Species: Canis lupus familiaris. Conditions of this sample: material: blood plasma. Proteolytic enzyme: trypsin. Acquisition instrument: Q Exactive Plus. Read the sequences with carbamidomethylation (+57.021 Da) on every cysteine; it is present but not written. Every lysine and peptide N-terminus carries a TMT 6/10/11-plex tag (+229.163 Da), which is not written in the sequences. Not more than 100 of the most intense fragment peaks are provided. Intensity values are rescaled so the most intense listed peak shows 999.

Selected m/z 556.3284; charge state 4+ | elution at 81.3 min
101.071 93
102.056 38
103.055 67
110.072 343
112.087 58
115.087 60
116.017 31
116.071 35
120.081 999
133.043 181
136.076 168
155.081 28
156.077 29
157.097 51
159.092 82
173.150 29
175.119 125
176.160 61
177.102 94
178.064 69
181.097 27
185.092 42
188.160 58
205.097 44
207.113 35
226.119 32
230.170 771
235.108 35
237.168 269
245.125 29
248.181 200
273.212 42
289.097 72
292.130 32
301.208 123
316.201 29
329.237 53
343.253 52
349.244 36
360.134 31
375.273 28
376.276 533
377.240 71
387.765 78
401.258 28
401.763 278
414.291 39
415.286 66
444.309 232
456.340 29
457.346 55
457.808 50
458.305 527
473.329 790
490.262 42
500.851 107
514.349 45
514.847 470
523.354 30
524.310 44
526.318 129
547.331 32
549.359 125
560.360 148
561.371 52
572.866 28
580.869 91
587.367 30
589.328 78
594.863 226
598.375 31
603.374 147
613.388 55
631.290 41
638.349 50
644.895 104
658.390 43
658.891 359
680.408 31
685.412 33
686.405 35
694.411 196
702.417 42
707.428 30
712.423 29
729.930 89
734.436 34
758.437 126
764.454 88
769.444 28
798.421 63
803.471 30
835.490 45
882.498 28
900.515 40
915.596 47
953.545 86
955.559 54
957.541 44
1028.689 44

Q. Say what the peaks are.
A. [(376.276, "y1 +K"), (473.329, "y2 +P"), (237.168, "y2 2+"), (560.360, "y3 +S"), (707.428, "y4 +F"), (764.454, "y5 +G"), (835.490, "y6 +A"), (401.763, "b3 2+ +KSQ"), (915.596, "b4 +L"), (458.305, "b4 2+"), (1028.689, "b5 +I"), (514.847, "b5 2+"), (594.863, "b6 2+ +C"), (658.891, "b7 2+ +Q"), (694.411, "b8 2+ +A"), (729.930, "b9 2+ +A"), (758.437, "b10 2+ +G"), (685.412, "b8-H2O 2+"), (157.097, "int(SP-CO)"), (177.102, "int(GF-CO)"), (185.092, "int(SP)"), (205.097, "int(GF)"), (207.113, "int(FS-CO)"), (235.108, "int(FS)"), (289.097, "int(CQ)"), (292.130, "int(GFS)"), (360.134, "int(CQA)"), (101.071, "immonium Q"), (120.081, "immonium F"), (133.043, "immonium C(cam)"), (230.170, "tag ion")]

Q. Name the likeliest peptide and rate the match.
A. KSQLICQAAGFSPK
Confidence: very strong, 99%

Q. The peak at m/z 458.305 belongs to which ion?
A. The peak at m/z 458.305 is assigned to b4 2+, which represents the first 4 residues (KSQL), charge 2+.

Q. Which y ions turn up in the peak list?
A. y1, y2, y3, y4, y5 and y6.

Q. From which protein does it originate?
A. Ig-like domain-containing protein (A0A8C0Q5S7), residues 107 to 120 (shared; other genes: 3).